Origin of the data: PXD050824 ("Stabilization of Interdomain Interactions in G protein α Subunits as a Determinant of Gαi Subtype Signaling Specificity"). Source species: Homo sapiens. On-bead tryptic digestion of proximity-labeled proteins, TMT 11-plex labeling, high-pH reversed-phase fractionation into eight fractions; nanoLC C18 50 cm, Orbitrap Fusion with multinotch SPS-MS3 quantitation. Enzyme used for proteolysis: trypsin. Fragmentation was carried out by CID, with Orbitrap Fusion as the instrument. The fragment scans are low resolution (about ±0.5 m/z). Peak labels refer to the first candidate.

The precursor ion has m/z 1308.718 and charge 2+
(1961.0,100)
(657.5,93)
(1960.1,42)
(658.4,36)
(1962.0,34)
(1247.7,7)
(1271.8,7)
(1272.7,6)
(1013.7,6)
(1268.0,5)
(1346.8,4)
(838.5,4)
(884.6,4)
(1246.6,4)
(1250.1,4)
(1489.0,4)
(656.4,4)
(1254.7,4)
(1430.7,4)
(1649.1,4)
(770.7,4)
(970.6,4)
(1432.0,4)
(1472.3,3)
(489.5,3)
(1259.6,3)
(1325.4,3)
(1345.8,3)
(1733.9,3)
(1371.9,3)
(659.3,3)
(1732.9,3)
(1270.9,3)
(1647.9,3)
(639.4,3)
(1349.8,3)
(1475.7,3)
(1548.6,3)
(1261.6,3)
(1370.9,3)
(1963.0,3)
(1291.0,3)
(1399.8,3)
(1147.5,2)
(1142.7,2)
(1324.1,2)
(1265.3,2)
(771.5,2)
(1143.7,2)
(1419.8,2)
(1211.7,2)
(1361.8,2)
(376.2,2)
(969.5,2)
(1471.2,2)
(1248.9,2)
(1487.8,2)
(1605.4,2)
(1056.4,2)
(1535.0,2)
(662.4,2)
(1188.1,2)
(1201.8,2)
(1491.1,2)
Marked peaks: y1 376.2; y2 489.5; y4 657.5; y5 770.7; y6 884.6; y7 1013.7; y8 1142.7; y9 1271.8; y10 1370.9; y12 1647.9; b11 1246.6; b12 1345.8; b15 1732.9; b17 1960.1; y4-H2O 639.4; y9-NH3 1254.7; b8-H2O 838.5; y4 isotope 658.4; y9 isotope 1272.7; y12 isotope 1649.1; b15 isotope 1733.9
Putative peptide: [Acetyl]-SVLISQSVINYVEEENIPALK[TMT6plex]
Est. probability: 99%
Modifications: acetylation on the N-terminus and a TMT 6/10/11-plex tag on K21
Molecular formula: C115[13C]4H195N26[15N]O38
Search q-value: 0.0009
Protein: Kinase D-interacting substrate of 220 kDa (KIDINS220, Q9ULH0)
Neutral mass: 2615.421 Da